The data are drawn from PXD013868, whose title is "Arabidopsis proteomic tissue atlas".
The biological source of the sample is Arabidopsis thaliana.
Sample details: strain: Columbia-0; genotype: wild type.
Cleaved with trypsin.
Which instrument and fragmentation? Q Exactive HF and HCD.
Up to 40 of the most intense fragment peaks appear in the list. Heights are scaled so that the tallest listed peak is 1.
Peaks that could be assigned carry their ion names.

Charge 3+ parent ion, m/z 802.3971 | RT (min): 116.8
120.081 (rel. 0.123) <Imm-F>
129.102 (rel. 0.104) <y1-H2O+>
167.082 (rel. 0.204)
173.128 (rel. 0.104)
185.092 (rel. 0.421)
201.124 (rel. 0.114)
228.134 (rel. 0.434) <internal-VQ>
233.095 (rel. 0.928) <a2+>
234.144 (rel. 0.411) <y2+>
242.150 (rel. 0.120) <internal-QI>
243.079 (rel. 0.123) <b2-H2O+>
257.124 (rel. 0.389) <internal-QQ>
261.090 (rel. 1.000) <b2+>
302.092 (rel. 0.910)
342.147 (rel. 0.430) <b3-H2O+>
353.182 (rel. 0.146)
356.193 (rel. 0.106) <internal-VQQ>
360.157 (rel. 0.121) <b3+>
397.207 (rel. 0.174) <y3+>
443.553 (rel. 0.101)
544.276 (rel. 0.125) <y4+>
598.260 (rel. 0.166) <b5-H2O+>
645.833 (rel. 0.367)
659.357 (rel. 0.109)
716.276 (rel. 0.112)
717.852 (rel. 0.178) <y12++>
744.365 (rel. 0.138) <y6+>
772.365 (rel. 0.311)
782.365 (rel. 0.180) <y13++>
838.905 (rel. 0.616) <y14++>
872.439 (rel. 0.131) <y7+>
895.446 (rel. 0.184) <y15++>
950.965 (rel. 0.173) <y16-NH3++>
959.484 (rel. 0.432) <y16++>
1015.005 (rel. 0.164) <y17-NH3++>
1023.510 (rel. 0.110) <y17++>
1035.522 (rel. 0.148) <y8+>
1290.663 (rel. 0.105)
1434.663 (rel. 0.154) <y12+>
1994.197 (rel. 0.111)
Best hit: EMVQQILEAAEQYKAEFYSK
Estimated probability: 0.99
Precursor error: +3.1 ppm; Backbone bonds with an ion: 13 of 19; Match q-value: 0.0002